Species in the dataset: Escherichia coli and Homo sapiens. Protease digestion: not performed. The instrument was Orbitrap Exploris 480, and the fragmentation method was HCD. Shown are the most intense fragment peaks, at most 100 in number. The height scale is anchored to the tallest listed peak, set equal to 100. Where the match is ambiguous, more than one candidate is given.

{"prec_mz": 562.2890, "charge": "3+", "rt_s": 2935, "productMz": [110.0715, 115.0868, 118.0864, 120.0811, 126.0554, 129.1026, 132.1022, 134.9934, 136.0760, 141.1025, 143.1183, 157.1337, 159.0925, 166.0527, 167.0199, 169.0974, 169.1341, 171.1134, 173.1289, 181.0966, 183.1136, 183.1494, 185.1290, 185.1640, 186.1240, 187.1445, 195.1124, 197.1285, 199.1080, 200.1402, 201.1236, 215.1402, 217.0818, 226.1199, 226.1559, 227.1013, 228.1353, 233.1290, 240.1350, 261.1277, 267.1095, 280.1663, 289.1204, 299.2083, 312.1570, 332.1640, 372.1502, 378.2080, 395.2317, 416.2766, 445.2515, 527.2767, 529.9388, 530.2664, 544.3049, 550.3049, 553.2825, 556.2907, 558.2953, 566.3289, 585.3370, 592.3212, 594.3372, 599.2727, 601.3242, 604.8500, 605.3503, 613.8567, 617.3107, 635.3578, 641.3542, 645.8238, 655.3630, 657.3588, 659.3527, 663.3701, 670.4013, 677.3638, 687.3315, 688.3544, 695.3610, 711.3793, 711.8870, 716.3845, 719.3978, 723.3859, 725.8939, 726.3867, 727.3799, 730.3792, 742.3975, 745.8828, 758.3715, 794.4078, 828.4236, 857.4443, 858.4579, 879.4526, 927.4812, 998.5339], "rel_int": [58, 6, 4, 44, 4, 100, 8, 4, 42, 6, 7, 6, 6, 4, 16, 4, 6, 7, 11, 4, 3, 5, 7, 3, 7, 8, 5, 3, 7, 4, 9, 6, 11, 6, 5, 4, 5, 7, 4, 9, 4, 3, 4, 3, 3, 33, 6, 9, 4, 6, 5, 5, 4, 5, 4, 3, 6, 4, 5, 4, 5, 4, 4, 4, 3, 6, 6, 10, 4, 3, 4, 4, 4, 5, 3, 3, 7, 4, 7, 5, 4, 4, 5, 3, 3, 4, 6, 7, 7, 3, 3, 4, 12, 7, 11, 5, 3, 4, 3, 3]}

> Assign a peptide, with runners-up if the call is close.
PPTVYEAVTKNIHES (confidence 99%)

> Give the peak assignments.
| m/z | ion |
|---|---|
| 110.0715 | imm(H) |
| 136.0760 | imm(Y) |
| 195.1124 | b2 |
| 217.0818 | y2-H2O |
| 372.1502 | y3 |
| 395.2317 | b4 |
| 529.9388 | y14^3 |
| 556.2907 | p-H2O^3 |
| 558.2953 | b5 |
| 599.2727 | y5 |
| 645.8238 | y11^2 |
| 657.3588 | b12^2 |
| 687.3315 | b6 |
| 695.3610 | y12^2 |
| 725.8939 | b13^2 |
| 727.3799 | y6 |
| 730.3792 | a7 |
| 745.8828 | y13^2 |
| 758.3715 | b7 |
| 794.4078 | y14^2 |
| 828.4236 | y7 |
| 857.4443 | b8 |
| 927.4812 | y8 |
| 998.5339 | y9 |